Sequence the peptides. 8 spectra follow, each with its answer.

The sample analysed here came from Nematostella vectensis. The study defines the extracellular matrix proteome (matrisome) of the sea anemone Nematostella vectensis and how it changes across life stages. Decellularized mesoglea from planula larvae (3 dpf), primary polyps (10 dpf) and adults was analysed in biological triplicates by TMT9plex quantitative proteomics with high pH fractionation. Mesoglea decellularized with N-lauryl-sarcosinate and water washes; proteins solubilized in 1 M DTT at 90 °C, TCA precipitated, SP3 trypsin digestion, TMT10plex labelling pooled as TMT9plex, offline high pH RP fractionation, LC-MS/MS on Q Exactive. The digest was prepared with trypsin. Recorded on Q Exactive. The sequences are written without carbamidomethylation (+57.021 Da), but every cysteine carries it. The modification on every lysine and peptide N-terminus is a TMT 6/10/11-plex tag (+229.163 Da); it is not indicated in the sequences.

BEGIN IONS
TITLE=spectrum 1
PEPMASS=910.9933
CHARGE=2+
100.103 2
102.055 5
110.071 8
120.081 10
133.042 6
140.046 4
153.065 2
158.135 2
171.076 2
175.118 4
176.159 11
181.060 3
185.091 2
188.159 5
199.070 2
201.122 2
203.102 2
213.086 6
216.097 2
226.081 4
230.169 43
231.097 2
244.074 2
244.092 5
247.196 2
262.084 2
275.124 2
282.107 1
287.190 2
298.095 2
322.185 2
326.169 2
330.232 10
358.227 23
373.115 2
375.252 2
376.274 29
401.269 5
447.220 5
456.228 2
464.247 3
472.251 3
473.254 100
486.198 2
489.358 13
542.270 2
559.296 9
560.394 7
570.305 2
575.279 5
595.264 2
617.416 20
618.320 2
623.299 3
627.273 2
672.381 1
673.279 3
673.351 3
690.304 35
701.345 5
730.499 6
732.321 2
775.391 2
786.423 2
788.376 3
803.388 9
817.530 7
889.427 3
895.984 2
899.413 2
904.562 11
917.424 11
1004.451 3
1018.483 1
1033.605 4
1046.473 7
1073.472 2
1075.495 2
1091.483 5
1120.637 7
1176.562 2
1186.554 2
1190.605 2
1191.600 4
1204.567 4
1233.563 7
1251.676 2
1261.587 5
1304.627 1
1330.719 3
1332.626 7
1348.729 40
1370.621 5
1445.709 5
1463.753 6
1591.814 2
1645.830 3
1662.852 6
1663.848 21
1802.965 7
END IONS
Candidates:
1. QDPMSESSLGALK (prob. 99%)
Calculated mass: 1819.9755 Da
Error: -1.9 ppm
Backbone bonds with an ion: 12 of 12
Neutral mass: 1819.972 Da
Explained peaks: 376.274 = y1 | 489.358 = y2 | 560.394 = y3 | 617.416 = y4 | 730.499 = y5 | 817.530 = y6 | 904.562 = y7 | 1033.605 = y8 | 1120.637 = y9 | 1251.676 = y10 | 1348.729 = y11 | 1463.753 = y12 | 358.227 = b1 | 473.254 = b2 | 570.305 = b3 | 701.345 = b4 | 788.376 = b5 | 917.424 = b6 | 1004.451 = b7 | 1091.483 = b8 | 1204.567 = b9 | 1261.587 = b10 | 1332.626 = b11 | 1445.709 = b12 | 1330.719 = y11-H2O | 456.228 = b2-NH3 | 899.413 = b6-H2O | 1073.472 = b8-H2O | 1186.554 = b9-H2O | 330.232 = a1 | 673.351 = a4 | 889.427 = a6 | 1304.627 = a11 | 185.091 = int DP-CO | 201.122 = int SL | 213.086 = int DP | 102.055 = E immonium | 230.169 = whole tag

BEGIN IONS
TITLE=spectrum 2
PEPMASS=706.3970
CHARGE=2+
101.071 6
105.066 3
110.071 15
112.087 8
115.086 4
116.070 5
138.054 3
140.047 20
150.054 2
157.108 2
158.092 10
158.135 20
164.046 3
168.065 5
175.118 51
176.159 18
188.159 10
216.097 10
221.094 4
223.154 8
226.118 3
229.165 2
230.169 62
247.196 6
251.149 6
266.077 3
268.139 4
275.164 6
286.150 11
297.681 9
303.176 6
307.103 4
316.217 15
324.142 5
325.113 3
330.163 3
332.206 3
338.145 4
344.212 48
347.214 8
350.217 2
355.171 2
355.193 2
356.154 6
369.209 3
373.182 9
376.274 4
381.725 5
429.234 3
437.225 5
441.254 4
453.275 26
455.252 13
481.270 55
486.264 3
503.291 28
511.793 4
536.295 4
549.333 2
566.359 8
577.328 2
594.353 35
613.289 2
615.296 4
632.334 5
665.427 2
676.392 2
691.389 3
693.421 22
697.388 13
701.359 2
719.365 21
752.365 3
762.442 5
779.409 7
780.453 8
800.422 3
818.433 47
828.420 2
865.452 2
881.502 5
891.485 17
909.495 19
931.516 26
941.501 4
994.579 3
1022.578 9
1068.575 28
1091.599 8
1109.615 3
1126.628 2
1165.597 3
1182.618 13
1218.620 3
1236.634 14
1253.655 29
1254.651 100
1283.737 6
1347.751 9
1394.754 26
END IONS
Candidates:
1. NHIVSELSQR (prob. 99%)
Calculated mass: 1410.7782 Da
Error: +0.9 ppm
Backbone bonds with an ion: 9 of 9
Neutral mass: 1410.779 Da
Explained peaks: 175.118 = y1 | 303.176 = y2 | 503.291 = y4 | 632.334 = y5 | 719.365 = y6 | 818.433 = y7 | 931.516 = y8 | 1068.575 = y9 | 344.212 = b1 | 481.270 = b2 | 594.353 = b3 | 693.421 = b4 | 780.453 = b5 | 909.495 = b6 | 455.252 = b6^2 | 1022.578 = b7 | 511.793 = b7^2 | 1109.615 = b8 | 157.108 = y1-H2O | 158.092 = y1-NH3 | 286.150 = y2-NH3 | 373.182 = y3-NH3 | 486.264 = y4-NH3 | 701.359 = y6-H2O | 800.422 = y7-H2O | 577.328 = b3-NH3 | 676.392 = b4-NH3 | 762.442 = b5-H2O | 381.725 = b5-H2O^2 | 891.485 = b6-H2O | 1091.599 = b8-H2O | 316.217 = a1 | 453.275 = a2 | 566.359 = a3 | 665.427 = a4 | 881.502 = a6 | 994.579 = a7 | 697.388 = prec-H2O^2 | 216.097 = int SQ | 223.154 = int HI-CO | 251.149 = int HI | 330.163 = int SEL | 350.217 = int HIV | 429.234 = int IVSE | 101.071 = Q immonium | 110.071 = H immonium | 112.087 = R-NH3 immonium | 230.169 = whole tag

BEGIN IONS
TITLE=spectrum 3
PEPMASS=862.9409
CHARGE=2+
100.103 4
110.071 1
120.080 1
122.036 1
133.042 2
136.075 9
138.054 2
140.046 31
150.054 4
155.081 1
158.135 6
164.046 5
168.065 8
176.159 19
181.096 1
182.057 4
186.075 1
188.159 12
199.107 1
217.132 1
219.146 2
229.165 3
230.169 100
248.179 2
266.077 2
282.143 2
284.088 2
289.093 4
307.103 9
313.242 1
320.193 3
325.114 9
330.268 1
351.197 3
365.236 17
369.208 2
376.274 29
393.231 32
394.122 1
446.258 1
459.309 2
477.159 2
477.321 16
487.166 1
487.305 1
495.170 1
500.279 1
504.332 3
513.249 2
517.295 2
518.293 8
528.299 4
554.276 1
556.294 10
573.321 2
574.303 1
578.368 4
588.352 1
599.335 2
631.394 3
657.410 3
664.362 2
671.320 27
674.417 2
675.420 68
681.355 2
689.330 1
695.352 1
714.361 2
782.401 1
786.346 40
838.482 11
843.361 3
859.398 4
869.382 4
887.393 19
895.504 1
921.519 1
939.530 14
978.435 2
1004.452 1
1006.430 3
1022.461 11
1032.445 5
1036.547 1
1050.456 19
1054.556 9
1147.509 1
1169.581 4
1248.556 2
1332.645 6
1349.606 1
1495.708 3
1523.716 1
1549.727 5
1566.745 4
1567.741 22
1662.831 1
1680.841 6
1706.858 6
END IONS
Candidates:
1. YYDDTYPTTK (prob. 99%)
Calculated mass: 1723.8711 Da
Error: -2.2 ppm
Backbone bonds with an ion: 9 of 9
Neutral mass: 1723.867 Da
Explained peaks: 376.274 = y1 | 477.321 = y2 | 578.368 = y3 | 675.420 = y4 | 838.482 = y5 | 939.530 = y6 | 1054.556 = y7 | 1169.581 = y8 | 1332.645 = y9 | 393.231 = b1 | 556.294 = b2 | 671.320 = b3 | 786.346 = b4 | 887.393 = b5 | 1050.456 = b6 | 1147.509 = b7 | 1248.556 = b8 | 1349.606 = b9 | 459.309 = y2-H2O | 657.410 = y4-H2O | 921.519 = y6-H2O | 1036.547 = y7-H2O | 869.382 = b5-H2O | 1032.445 = b6-H2O | 365.236 = a1 | 528.299 = a2 | 859.398 = a5 | 1022.461 = a6 | 181.096 = int PT-H2O | 199.107 = int PT | 394.122 = int YDD | 495.170 = int YDDT | 136.075 = Y immonium | 230.169 = whole tag

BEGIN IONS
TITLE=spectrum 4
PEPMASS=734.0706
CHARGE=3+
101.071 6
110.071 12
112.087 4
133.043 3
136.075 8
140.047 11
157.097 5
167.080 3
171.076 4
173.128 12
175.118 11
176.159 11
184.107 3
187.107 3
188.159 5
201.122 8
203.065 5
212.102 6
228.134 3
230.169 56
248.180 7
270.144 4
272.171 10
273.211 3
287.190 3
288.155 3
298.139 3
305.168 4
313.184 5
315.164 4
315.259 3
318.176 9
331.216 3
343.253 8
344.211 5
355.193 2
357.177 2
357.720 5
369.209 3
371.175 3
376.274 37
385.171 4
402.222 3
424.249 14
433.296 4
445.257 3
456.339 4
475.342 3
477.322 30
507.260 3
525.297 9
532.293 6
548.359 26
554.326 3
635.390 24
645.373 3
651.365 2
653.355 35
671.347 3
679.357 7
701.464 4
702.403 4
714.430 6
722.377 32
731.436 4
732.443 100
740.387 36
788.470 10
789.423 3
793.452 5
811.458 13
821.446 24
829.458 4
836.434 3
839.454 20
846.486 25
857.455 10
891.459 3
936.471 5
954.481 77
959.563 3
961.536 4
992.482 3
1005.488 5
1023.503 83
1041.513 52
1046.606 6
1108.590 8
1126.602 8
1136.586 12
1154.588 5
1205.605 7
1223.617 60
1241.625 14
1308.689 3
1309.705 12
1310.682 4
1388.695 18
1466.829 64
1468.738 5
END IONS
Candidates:
1. GHTQSVDSISINPSATK (prob. 99%)
Calculated mass: 2199.1901 Da
Error: -0.1 ppm
Backbone bonds with an ion: 16 of 16
Neutral mass: 2199.190 Da
Explained peaks: 376.274 = y1 | 477.322 = y2 | 548.359 = y3 | 635.390 = y4 | 732.443 = y5 | 846.486 = y6 | 959.563 = y7 | 1046.606 = y8 | 287.190 = b1 | 424.249 = b2 | 525.297 = b3 | 653.355 = b4 | 740.387 = b5 | 839.454 = b6 | 954.481 = b7 | 1041.513 = b8 | 1154.588 = b9 | 1241.625 = b10 | 714.430 = y5-H2O | 357.720 = y5-H2O^2 | 829.458 = y6-NH3 | 318.176 = b4-H2O^2 | 722.377 = b5-H2O | 821.446 = b6-H2O | 936.471 = b7-H2O | 1023.503 = b8-H2O | 1136.586 = b9-H2O | 1223.617 = b10-H2O | 811.458 = a6 | 1126.602 = a9 | 173.128 = int SI-CO | 184.107 = int NP-CO | 187.107 = int SV | 201.122 = int SI | 203.065 = int DS | 212.102 = int NP | 228.134 = int IN | 270.144 = int SIS-H2O | 288.155 = int SIS | 315.164 = int QSV | 357.177 = int PSAT | 101.071 = Q immonium | 110.071 = H immonium | 230.169 = whole tag

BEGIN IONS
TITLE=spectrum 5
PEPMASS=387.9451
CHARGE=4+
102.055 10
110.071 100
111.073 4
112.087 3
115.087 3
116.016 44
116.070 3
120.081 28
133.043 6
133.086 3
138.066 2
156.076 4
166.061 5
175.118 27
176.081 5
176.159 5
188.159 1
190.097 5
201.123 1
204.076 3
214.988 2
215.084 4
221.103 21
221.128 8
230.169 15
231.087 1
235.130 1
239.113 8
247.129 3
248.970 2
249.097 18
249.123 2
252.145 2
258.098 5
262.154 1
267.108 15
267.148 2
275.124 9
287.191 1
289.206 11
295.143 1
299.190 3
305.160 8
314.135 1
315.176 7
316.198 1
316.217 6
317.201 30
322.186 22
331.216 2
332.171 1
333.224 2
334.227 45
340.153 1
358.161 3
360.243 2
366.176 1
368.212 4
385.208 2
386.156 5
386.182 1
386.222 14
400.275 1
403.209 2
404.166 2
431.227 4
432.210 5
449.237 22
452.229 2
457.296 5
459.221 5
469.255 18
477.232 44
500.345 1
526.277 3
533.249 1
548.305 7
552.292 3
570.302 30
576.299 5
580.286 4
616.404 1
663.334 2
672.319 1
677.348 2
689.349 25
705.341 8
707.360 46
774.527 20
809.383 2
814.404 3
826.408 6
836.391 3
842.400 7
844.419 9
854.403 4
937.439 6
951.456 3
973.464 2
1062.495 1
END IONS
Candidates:
1. SCVEHHTFFR (prob. 99%)
Calculated mass: 1547.7506 Da
Error: +0.4 ppm
Backbone bonds with an ion: 9 of 9
Neutral mass: 1547.751 Da
Explained peaks: 175.118 = y1 | 322.186 = y2 | 469.255 = y3 | 235.130 = y3^2 | 570.302 = y4 | 707.360 = y5 | 844.419 = y6 | 973.464 = y7 | 317.201 = b1 | 477.232 = b2 | 576.299 = b3 | 705.341 = b4 | 842.400 = b5 | 305.160 = y2-NH3 | 452.229 = y3-NH3 | 552.292 = y4-H2O | 689.349 = y5-H2O | 826.408 = y6-H2O | 459.221 = b2-H2O | 1062.495 = b7-H2O | 289.206 = a1 | 449.237 = a2 | 548.305 = a3 | 677.348 = a4 | 814.404 = a5 | 221.103 = int HT-H2O | 221.128 = int TF-CO | 239.113 = int HT | 247.129 = int HH-CO | 249.097 = int EH-H2O | 249.123 = int TF | 267.108 = int EH | 267.148 = int FF-CO | 275.124 = int HH | 295.143 = int FF | 366.176 = int VEH | 386.156 = int EHH-H2O | 386.182 = int HTF | 404.166 = int EHH | 533.249 = int HTFF | 102.055 = E immonium | 110.071 = H immonium | 112.087 = R-NH3 immonium | 120.081 = F immonium | 133.043 = C(cam) immonium | 230.169 = whole tag | 111.073 = H immonium M+1

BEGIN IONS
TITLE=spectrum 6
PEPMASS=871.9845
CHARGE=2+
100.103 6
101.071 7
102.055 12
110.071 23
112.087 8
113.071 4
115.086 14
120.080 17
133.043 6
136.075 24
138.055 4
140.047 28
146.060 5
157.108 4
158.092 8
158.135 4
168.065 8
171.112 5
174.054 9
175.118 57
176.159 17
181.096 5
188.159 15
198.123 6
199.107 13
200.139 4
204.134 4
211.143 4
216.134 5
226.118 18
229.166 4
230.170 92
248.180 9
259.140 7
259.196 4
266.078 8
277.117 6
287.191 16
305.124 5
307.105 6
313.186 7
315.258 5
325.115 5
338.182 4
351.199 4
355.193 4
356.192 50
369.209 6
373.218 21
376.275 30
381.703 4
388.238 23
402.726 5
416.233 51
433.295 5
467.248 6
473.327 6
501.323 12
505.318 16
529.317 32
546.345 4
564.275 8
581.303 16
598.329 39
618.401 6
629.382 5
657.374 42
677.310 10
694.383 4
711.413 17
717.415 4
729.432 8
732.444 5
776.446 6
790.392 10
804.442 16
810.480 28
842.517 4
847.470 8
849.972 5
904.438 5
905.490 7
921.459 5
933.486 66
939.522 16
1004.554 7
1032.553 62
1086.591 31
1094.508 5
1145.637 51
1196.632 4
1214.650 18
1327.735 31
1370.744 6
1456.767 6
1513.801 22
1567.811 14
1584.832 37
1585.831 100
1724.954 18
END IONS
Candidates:
1. GELQFEVLPQPTR (prob. 99%)
Calculated mass: 1741.9566 Da
Error: -1.2 ppm
Backbone bonds with an ion: 10 of 12
Neutral mass: 1741.954 Da
Explained peaks: 175.118 = y1 | 373.218 = y3 | 598.329 = y5 | 711.413 = y6 | 810.480 = y7 | 939.522 = y8 | 1086.591 = y9 | 1214.650 = y10 | 1327.735 = y11 | 1456.767 = y12 | 287.191 = b1 | 416.233 = b2 | 529.317 = b3 | 657.374 = b4 | 804.442 = b5 | 933.486 = b6 | 1032.553 = b7 | 1145.637 = b8 | 1370.744 = b10 | 157.108 = y1-H2O | 158.092 = y1-NH3 | 259.140 = y2-NH3 | 356.192 = y3-NH3 | 581.303 = y5-NH3 | 694.383 = y6-NH3 | 1196.632 = y10-H2O | 259.196 = a1 | 388.238 = a2 | 501.323 = a3 | 629.382 = a4 | 776.446 = a5 | 905.490 = a6 | 1004.554 = a7 | 171.112 = int PT-CO | 181.096 = int PT-H2O | 198.123 = int PQ-CO | 199.107 = int PT | 211.143 = int LP | 226.118 = int PQ | 277.117 = int FE | 101.071 = Q immonium | 102.055 = E immonium | 112.087 = R-NH3 immonium | 120.080 = F immonium | 230.170 = whole tag

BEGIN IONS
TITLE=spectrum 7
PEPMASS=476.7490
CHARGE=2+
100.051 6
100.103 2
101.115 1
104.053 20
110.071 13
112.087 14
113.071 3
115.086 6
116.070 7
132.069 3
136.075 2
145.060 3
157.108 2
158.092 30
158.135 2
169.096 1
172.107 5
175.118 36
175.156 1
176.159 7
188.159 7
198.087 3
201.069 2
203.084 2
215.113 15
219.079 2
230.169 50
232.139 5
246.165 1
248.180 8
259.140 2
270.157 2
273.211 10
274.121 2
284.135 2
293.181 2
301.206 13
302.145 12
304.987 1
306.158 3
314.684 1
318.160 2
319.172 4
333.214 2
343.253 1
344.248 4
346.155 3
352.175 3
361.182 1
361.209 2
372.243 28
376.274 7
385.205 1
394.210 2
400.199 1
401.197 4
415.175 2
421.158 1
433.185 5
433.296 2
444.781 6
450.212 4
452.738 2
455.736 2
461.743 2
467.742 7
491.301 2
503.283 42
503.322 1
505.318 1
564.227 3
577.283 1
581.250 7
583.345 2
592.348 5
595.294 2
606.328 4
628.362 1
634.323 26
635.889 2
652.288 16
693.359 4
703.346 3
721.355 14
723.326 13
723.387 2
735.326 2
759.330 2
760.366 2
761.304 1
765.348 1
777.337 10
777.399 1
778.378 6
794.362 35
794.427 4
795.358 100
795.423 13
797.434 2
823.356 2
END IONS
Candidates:
1. AAMMSGR (prob. 99%)
Calculated mass: 951.4833 Da
Error: +0.2 ppm
Backbone bonds with an ion: 6 of 6
Neutral mass: 951.483 Da
Explained peaks: 175.118 = y1 | 232.139 = y2 | 319.172 = y3 | 450.212 = y4 | 581.250 = y5 | 652.288 = y6 | 301.206 = b1 | 372.243 = b2 | 503.283 = b3 | 634.323 = b4 | 721.355 = b5 | 778.378 = b6 | 157.108 = y1-H2O | 158.092 = y1-NH3 | 215.113 = y2-NH3 | 302.145 = y3-NH3 | 433.185 = y4-NH3 | 564.227 = y5-NH3 | 703.346 = b5-H2O | 760.366 = b6-H2O | 273.211 = a1 | 344.248 = a2 | 606.328 = a4 | 693.359 = a5 | 467.742 = prec-H2O^2 | 145.060 = int SG | 201.069 = int MS-H2O | 203.084 = int AM | 219.079 = int MS | 421.158 = int AMMS | 104.053 = M immonium | 112.087 = R-NH3 immonium | 230.169 = whole tag

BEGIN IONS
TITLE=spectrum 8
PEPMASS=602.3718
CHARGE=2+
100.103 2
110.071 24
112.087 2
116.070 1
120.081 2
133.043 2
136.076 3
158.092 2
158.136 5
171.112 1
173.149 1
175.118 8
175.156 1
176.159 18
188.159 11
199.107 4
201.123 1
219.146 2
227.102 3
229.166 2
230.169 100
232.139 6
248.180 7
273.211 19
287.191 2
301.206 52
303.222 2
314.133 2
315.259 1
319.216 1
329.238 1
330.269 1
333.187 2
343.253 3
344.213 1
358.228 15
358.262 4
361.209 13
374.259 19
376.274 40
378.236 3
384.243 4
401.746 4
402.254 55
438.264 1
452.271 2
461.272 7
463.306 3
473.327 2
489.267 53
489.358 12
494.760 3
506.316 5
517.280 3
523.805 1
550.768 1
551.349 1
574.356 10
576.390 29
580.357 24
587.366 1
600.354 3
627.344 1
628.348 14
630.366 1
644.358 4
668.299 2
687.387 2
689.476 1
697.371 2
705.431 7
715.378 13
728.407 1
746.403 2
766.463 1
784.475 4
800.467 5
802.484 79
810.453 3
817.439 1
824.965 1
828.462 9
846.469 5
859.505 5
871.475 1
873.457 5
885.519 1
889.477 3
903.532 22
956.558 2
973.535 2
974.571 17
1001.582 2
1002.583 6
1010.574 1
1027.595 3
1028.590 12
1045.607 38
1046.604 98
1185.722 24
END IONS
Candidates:
1. ATPESLK (prob. 99%)
Calculated mass: 1202.7276 Da
Error: +1.2 ppm
Backbone bonds with an ion: 6 of 6
Neutral mass: 1202.729 Da
Explained peaks: 376.274 = y1 | 489.358 = y2 | 576.390 = y3 | 705.431 = y4 | 802.484 = y5 | 401.746 = y5^2 | 903.532 = y6 | 452.271 = y6^2 | 301.206 = b1 | 402.254 = b2 | 628.348 = b4 | 715.378 = b5 | 828.462 = b6 | 358.262 = y1-H2O | 344.213 = y4-H2O^2 | 784.475 = y5-H2O | 885.519 = y6-H2O | 384.243 = b2-H2O | 697.371 = b5-H2O | 810.453 = b6-H2O | 273.211 = a1 | 374.259 = a2 | 600.354 = a4 | 687.387 = a5 | 800.467 = a6 | 314.133 = int PES | 230.169 = whole tag